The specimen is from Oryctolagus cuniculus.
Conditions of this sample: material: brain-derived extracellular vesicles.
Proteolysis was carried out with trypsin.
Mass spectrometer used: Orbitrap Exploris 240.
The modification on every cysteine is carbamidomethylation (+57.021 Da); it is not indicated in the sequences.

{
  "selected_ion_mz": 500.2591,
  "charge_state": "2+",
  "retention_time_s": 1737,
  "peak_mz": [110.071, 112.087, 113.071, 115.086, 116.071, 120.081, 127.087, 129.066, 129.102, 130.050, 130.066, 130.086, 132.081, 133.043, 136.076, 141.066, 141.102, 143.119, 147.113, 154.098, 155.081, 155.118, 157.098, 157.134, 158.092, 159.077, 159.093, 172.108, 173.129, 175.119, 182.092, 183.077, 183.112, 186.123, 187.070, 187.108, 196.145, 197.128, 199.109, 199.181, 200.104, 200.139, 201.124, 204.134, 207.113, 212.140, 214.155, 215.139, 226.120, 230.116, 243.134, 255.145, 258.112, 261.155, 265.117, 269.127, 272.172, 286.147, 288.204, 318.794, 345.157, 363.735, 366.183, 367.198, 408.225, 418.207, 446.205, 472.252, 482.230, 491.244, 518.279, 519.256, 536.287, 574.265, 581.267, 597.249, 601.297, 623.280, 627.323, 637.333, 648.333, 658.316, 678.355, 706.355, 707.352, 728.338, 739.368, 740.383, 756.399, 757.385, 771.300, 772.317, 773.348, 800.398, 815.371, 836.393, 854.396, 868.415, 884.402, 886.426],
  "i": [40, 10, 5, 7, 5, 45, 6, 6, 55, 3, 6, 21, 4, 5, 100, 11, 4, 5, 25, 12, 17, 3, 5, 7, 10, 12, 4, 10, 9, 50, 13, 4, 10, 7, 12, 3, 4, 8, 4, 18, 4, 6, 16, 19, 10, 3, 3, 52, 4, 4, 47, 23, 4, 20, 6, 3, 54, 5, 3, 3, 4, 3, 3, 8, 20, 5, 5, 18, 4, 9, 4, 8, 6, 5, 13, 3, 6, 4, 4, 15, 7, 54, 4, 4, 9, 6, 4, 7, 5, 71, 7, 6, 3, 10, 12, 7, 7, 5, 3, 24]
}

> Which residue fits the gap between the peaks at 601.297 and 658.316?
The difference is 57.019, which corresponds to glycine (G), residue mass 57.021.

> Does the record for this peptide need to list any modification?
The answer is no.

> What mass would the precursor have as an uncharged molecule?
From (m/z − 1.00728) × 2 we get 998.504 Da.

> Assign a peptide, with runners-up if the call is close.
{"IEVGEAEPR": 0.99}

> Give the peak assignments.
112.087 immonium R-NH3
158.092 y(1)-NH3
175.119 y(1)
215.139 a(2)
243.134 b(2)
255.145 y(2)-NH3
272.172 y(2)
472.252 y(4)
601.297 y(5)
658.316 y(6)
739.368 y(7)-H2O
757.385 y(7)
868.415 y(8)-H2O
886.426 y(8)
Likely also present: QAYTQFGGK, charge 2, m/z 500.25; its peaks: y(1) 147.113, b(2) 200.104, y(2) 204.134, y(3) 261.155, y(4) 408.225, y(6) 637.333, y(7) 800.398